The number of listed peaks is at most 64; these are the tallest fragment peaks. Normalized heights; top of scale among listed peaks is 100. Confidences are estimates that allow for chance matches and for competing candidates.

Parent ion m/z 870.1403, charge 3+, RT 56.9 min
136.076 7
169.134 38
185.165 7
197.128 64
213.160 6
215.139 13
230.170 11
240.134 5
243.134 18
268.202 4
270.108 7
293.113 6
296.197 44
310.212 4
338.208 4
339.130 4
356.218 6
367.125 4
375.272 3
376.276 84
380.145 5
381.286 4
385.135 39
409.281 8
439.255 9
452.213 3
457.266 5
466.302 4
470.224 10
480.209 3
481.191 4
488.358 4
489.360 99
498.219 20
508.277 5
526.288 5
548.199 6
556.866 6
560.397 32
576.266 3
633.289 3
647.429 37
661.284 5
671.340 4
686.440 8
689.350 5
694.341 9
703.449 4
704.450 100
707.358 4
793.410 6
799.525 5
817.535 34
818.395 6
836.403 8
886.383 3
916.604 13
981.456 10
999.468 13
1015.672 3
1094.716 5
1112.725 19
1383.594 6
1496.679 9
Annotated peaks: 376.276 -> y1, 489.360 -> y2, 560.397 -> y3, 647.429 -> y4, 704.450 -> y5, 817.535 -> y6, 916.604 -> y7, 1015.672 -> y8, 1112.725 -> y9, 556.866 -> y9++, 243.134 -> b2, 356.218 -> b3, 457.266 -> b4, 707.358 -> b6, 836.403 -> b7, 999.468 -> b8, 1383.594 -> b12, 1496.679 -> b13, 686.440 -> y5-H2O, 799.525 -> y6-H2O, 1094.716 -> y9-H2O, 338.208 -> b3-H2O, 439.255 -> b4-H2O, 526.288 -> b5-H2O, 689.350 -> b6-H2O, 818.395 -> b7-H2O, 981.456 -> b8-H2O, 215.139 -> a2, 169.134 -> int. PV-CO, 185.165 -> int. VL-CO, 197.128 -> int. PV, 213.160 -> int. VL, 270.108 -> int. PGD, 293.113 -> int. YE, 296.197 -> int. PVV, 310.212 -> int. IPV, 380.145 -> int. SYE, 385.135 -> int. PGDD, 409.281 -> int. IPVV, 466.302 -> int. PVVLG, 481.191 -> int. TSYE, 498.219 -> int. PGDDI, 136.076 -> Imm-Y, 230.170 -> intact tag
Rank 1: ELLTSYEYPGDDIPVVLGSALK(+229.16), probability 99%
Molecular formula: C117[13C]4H191N24[15N]O38
Precursor mass error: +4.0 ppm
Intensity explained: 90%
Bond coverage: 16 of 21
Protein match: Elongation factor Tu (tuf, A0ABX6NCX7)
Residues: 156-177
Taxon: Oceanidesulfovibrio marinus
Order not fixed by the main ion series: E1-L2, S5-Y6, P9-D12

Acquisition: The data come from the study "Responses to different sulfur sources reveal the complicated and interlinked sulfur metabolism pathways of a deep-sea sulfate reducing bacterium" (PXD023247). Origin (species): Oceanidesulfovibrio marinus. Recorded for this sample: run type: fraction series; strain: CS1; material: cells. Digestion enzyme: trypsin. The instrument in this experiment was Q Exactive Plus; ions were fragmented by HCD.